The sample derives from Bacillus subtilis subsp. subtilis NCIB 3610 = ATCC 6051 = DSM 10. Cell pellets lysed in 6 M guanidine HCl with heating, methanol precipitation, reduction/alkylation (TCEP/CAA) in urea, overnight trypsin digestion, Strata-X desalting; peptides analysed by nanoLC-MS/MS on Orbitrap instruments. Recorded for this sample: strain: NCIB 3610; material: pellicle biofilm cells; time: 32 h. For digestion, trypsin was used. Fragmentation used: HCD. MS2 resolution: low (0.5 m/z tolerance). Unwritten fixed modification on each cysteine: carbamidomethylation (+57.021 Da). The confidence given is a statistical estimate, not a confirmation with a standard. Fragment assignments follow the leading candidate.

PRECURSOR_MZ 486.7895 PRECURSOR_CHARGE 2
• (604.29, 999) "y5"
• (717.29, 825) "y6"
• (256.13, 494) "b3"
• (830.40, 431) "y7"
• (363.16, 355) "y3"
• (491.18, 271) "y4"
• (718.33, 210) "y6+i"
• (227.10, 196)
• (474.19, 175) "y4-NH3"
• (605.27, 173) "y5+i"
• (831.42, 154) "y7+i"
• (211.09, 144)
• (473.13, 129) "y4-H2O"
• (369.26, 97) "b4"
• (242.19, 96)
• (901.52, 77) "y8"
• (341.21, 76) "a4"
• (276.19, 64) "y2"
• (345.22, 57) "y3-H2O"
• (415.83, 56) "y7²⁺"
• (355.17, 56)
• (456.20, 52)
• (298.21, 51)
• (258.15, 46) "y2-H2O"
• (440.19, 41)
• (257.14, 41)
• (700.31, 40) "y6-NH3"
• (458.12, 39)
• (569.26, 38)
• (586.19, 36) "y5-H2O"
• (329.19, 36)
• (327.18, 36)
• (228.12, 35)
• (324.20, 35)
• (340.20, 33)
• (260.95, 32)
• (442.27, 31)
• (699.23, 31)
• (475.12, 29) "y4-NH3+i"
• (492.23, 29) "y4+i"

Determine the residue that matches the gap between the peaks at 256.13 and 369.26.
The distance between the peaks is 113.13, which fits the residue mass of leucine or isoleucine (L/I), 113.08.

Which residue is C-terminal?
Lysine, i.e. K.

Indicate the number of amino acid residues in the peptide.
It has 9 residues.

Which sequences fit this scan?
1. AALLLQSEK (confidence 0.99)

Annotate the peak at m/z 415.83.
m/z 415.83 is labelled y7²⁺, which refers to the last 7 residues (LLLQSEK), charge 2+.

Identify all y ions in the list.
y2, y3, y4, y5, y6, y7 and y8.

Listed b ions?
b3 and b4.